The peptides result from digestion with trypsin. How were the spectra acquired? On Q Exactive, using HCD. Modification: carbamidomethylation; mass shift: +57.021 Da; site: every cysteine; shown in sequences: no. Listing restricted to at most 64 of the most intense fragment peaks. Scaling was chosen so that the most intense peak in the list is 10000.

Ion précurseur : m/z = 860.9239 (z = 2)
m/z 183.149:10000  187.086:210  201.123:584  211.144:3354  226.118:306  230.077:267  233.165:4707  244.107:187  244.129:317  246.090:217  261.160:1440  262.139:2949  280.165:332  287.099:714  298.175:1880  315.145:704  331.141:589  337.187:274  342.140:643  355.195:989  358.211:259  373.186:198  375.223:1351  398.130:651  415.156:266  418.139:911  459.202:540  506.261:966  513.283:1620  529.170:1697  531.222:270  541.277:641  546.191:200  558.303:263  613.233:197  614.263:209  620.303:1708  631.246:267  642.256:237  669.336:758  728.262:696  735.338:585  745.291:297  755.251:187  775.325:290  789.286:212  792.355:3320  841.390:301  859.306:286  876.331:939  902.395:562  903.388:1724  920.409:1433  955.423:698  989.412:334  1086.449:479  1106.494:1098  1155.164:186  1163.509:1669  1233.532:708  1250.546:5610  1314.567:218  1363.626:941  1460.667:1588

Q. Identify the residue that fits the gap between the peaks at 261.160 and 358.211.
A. The interval measures 97.051 and matches proline (P), residue mass 97.053.

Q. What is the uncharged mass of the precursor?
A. Using (m/z − 1.00728) × 2, the mass is 1719.833 Da.

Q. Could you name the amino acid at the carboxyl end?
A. Lysine, written K.

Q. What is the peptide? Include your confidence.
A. FIPISGWQGDNMIDK, 0.99

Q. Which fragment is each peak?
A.
internal IP-CO 183.149
internal IS 201.123
internal IP 211.144
internal DN 230.077
a(2) 233.165
internal GW 244.107
y(2)-H2O 244.129
internal NM 246.090
b(2) 261.160
y(2) 262.139
internal PIS-H2O 280.165
internal GDN 287.099
internal PIS 298.175
internal WQ 315.145
internal SGW 331.141
internal PISG 355.195
b(3) 358.211
y(3) 375.223
internal QGDN 415.156
internal GDNM 418.139
y(4) 506.261
internal PISGW 541.277
y(5) 620.303
internal PISGWQ 669.336
y(6) 735.338
y(7)-NH3 775.325
y(7) 792.355
y(8)-H2O 902.395
y(8)-NH3 903.388
y(8) 920.409
y(9) 1106.494
y(10) 1163.509
y(11)-NH3 1233.532
y(11) 1250.546
y(12) 1363.626
y(13) 1460.667

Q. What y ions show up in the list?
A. y2, y3, y4, y5, y6, y7, y8, y9, y10, y11, y12 and y13.

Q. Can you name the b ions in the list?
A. b2 and b3.

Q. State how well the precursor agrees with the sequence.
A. theoretical_mz=860.9218; error=+2.4 ppm.